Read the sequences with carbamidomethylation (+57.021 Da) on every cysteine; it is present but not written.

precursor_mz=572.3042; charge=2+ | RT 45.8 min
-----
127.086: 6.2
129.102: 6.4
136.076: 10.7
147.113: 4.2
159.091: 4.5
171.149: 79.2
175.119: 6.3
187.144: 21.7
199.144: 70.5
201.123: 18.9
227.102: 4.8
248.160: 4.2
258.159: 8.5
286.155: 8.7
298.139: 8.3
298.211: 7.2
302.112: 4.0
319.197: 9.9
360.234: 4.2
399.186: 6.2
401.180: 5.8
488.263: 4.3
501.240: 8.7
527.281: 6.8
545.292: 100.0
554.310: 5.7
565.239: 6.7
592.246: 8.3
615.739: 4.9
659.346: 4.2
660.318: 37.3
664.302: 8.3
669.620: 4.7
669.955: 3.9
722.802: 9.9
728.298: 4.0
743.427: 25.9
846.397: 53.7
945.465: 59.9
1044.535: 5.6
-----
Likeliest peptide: VVVWDPEATK 0.99
Mods: none | Elemental formula: C53H82N12O16 | Calculated mass: 1142.5972 Da | Explained intensity: 75% | Backbone bonds with an ion: 8 of 9 | From protein: Dihydropyrimidinase-related protein 5 (DPYSL5, Q9BPU6) | Species: Homo sapiens
Peak annotations: 129.102 -> y1-H2O+; 147.113 -> y1+; 159.091 -> imm. W; 171.149 -> a2+; 199.144 -> b2+; 227.102 -> int(PE); 248.160 -> y2+; 258.159 -> int(VW-CO); 286.155 -> int(VW); 298.139 -> int(PEA); 298.211 -> b3+; 302.112 -> int(WD); 319.197 -> y3+; 399.186 -> int(PEAT); 401.180 -> int(VWD); 527.281 -> y5-H2O+; 545.292 -> y5+; 660.318 -> y6+; 846.397 -> y7+; 945.465 -> y8+; 1044.535 -> y9+

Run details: Sample: Homo sapiens. Peptide fragmentation: HCD.